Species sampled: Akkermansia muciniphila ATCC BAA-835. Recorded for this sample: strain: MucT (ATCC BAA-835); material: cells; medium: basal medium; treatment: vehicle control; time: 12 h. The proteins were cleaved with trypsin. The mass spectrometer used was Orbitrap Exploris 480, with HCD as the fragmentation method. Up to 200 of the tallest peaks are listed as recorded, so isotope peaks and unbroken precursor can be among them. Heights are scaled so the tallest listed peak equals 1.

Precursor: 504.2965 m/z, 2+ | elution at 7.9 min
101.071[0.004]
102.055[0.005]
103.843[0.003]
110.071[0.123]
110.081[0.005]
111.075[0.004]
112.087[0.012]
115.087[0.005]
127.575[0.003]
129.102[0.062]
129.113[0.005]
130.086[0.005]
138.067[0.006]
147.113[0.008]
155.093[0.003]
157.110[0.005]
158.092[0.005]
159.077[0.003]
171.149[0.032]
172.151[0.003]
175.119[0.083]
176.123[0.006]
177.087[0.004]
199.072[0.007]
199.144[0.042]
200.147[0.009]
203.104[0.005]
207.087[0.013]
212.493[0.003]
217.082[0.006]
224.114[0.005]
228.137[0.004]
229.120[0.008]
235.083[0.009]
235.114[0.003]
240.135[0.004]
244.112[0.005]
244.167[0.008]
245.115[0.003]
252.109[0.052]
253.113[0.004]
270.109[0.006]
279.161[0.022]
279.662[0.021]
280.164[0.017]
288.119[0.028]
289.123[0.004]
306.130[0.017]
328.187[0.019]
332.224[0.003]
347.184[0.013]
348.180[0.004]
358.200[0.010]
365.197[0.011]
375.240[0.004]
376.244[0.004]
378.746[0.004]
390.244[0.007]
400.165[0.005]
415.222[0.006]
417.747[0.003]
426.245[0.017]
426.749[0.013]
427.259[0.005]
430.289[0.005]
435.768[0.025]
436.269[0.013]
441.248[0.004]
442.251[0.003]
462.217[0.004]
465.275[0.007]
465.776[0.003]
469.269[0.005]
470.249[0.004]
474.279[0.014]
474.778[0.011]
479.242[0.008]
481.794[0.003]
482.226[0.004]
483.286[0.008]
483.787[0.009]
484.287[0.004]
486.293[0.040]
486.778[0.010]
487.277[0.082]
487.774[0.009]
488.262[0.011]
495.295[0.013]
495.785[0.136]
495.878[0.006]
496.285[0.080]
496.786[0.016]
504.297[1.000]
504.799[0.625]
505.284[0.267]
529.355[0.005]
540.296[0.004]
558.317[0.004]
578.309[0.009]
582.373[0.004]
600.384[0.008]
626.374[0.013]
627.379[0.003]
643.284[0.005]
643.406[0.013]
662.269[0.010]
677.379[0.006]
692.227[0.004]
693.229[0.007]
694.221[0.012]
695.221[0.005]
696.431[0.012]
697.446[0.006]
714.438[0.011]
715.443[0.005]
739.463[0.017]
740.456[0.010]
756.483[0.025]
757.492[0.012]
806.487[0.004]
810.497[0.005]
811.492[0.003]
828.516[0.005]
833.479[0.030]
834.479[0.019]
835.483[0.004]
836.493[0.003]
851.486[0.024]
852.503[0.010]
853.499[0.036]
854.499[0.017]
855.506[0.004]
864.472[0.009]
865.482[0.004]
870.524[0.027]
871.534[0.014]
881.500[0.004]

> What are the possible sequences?
HNLNVVRR
Estimated confidence: near certain

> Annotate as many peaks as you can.
y1 175.119, y3 430.289, y4 529.355, y5 643.406, y6 756.483, y6++ 378.746, y7 870.524, y7++ 435.768, b2 252.109, b3 365.197, b4 479.242, b5 578.309, b6 677.379, b7 833.479, y1-H2O 157.110, y1-NH3 158.092, y5-NH3 626.374, y6-NH3 739.463, y7-NH3 853.499, y7-NH3++ 427.259, b2-NH3 235.083, b3-H2O 347.184, b4-NH3 462.217, a2 224.114, prec-H2O++ 495.295, prec-NH3++ 495.785, prec++ 504.297, int. VV-CO 171.149, int. VV 199.144, int. NL 228.137, int. NLNV 441.248, imm. H 110.071, imm. R-NH3 112.087, imm. R 129.113, imm. H isotope 111.075, int. VV-CO isotope 172.151, y1 isotope 176.123, int. VV isotope 200.147, b2 isotope 253.113, y7++ isotope 436.269, prec-NH3++ isotope 496.285, prec-NH3++ 2nd isotope 496.786, prec++ isotope 504.799, y5-NH3 isotope 627.379, y6 isotope 757.492, b7 isotope 834.479, b7 2nd isotope 835.483, b7 3rd isotope 836.493, y7-NH3 isotope 854.499, y7-NH3 2nd isotope 855.506, y7 isotope 871.534

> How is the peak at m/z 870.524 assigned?
m/z 870.524 is assigned as y7, that is, the last 7 residues (NLNVVRR), charge 1+.

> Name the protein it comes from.
Alanine racemase (Amuc_1850, B2UN53), residues 20 to 27.

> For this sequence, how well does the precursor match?
Calculated m/z: 504.2965; error: 0.0 ppm.

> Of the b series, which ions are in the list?
b2, b3, b4, b5, b6 and b7.